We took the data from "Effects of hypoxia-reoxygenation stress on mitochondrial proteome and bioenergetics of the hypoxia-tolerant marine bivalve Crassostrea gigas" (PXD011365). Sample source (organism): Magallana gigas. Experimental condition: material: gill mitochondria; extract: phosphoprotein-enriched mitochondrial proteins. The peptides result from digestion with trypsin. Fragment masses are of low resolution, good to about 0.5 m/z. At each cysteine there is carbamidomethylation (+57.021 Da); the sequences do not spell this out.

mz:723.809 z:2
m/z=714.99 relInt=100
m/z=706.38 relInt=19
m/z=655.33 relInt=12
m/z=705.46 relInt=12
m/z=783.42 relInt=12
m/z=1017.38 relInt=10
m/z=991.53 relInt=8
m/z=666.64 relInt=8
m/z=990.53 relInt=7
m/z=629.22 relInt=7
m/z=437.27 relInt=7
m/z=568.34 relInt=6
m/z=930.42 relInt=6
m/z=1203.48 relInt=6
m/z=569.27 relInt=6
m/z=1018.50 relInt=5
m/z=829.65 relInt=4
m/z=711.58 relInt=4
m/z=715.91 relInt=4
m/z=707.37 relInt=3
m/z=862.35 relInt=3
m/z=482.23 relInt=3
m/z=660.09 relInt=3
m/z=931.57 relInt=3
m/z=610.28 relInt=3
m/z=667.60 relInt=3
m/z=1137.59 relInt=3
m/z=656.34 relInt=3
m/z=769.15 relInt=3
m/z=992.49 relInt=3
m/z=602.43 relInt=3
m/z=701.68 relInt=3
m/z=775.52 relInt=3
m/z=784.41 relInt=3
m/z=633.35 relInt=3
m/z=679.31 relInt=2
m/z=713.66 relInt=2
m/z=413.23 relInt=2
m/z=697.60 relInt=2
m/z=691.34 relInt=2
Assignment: QDWSFQSMFDR
Confidence in the match: very high
Molecular formula: C64H87N17O20S; Cleavages seen: 7 of 10; Stretches of unproven order: Q1-D2, F9-R11
Matched peaks:
413.23 b3-NH3+
437.27 y3+
568.34 y4+
602.43 y9++
655.33 y5+
656.34 y5+ isotope
714.99 p-H2O++
783.42 y6+
784.41 y6+ isotope
862.35 b7-NH3+
930.42 y7+
931.57 y7+ isotope
1017.38 y8+
1018.50 y8+ isotope
1203.48 y9+